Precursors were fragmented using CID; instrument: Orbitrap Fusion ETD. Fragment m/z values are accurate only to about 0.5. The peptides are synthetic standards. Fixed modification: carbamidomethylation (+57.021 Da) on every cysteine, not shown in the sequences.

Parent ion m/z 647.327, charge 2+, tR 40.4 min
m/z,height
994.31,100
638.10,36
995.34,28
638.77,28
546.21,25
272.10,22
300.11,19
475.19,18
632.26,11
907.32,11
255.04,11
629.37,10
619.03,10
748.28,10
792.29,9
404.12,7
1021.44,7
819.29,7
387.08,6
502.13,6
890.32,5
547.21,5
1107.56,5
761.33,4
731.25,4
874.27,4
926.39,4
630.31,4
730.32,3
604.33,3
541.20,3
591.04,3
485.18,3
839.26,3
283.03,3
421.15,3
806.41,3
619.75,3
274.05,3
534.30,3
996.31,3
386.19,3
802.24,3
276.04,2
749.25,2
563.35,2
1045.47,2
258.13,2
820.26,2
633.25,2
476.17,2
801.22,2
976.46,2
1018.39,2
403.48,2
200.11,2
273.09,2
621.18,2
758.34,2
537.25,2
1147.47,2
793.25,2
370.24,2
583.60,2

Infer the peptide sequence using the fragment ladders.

The precursor at m/z 647.327, charge 2+, has a neutral mass of 1292.639 Da.

Beginning at water plus a proton (19.018), read the y ions from the C-terminus:
y2 276.04: +257.02 = a gap (could be A + W, or C(+57.02) + P, or E + K/Q, or R + T, in either order)
y3 404.12: +128.08 = K/Q
y4 475.19: +71.07 = A
y5 546.21: +71.02 = A
y7 792.29: +246.08 = a gap (could be D + M, or F + V, or M(+15.99) + V, in either order)
y8 907.32: +115.03 = D
y9 994.31: +86.99 = S
y10 1107.56: +113.25 = L/I
What is left from the last y ion to MH+: 186.09 = W

b series, reading in from the N-terminus, initial value a proton (1.007):
b2 300.11: +299.10 = a gap (could be L/I + W, in either order)
b4 502.13: +202.02 = a gap (could be A + M, or D + S, or T + T, in either order)
b6 748.28: +246.15 = a gap (could be D + M, or F + V, or M(+15.99) + V, in either order)
b7 819.29: +71.01 = A
b9 1018.39: +199.10 = a gap (could be A + K/Q, in either order)
b10 1147.47: +129.08 = E
How far from the last b ion to MH+ minus water? 128.17 = K/Q

Combined: WLSD[246.15]AA(K/Q)E(K/Q). These steps give only the mass of each gap. Any L could be I.

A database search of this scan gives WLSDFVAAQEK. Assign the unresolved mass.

FV accounts for the 246.15 gap (calc. 246.137).
Its calculated mass is 1292.640 Da, and the precursor gives 1292.639.

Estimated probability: 99%
Fragment annotation: y9 = 994.31 | prec-H2O^2 = 638.10 | y9 M+1 = 995.34 | y5 = 546.21 | a2 = 272.10 | b2 = 300.11 | y4 = 475.19 | y8 = 907.32 | b6 = 748.28 | y7 = 792.29 | y3 = 404.12 | b7 = 819.29 | b4 = 502.13 | y5 M+1 = 547.21 | y10 = 1107.56 | b6-H2O = 730.32 | y3-H2O = 386.19 | y2 = 276.04 | b6 M+1 = 749.25 | y2-H2O = 258.13 | b7 M+1 = 820.26 | y4 M+1 = 476.17 | b7-H2O = 801.22 | y9-H2O = 976.46 | b9 = 1018.39 | b10 = 1147.47 | y7 M+1 = 793.25